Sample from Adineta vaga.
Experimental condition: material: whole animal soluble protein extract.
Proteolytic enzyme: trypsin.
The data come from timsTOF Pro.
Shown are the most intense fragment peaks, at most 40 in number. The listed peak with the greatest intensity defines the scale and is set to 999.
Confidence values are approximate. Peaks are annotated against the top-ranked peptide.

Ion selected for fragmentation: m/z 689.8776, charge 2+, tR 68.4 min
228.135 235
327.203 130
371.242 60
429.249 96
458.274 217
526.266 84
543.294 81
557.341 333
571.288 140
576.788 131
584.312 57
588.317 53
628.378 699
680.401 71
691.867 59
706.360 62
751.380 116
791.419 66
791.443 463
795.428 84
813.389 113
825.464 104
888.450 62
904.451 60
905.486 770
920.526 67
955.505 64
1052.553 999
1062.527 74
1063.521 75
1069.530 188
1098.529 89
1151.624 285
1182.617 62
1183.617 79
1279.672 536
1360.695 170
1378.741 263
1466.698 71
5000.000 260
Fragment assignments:
y3 +VPR: 371.242
y4 +S: 458.274
y5 +V: 557.341
y6 +A: 628.378
y7 +Y: 791.443
y8 +N: 905.486
y9 +F: 1052.553
y10 +V: 1151.624
b2 +LN: 228.135
b3 +V: 327.203
b5 +FN: 588.317
b6 +Y: 751.380
b5-NH3: 571.288
b8-NH3: 904.451
Sequence: LNVFNYAVSVPR - very strong, 99%
Mods: none
Formula: C64H99N17O17
Backbone bonds with an ion: 8 of 11
Precursor neutral mass: 1377.741 Da
Residues whose order the peaks leave open: L1-N2, V10-R12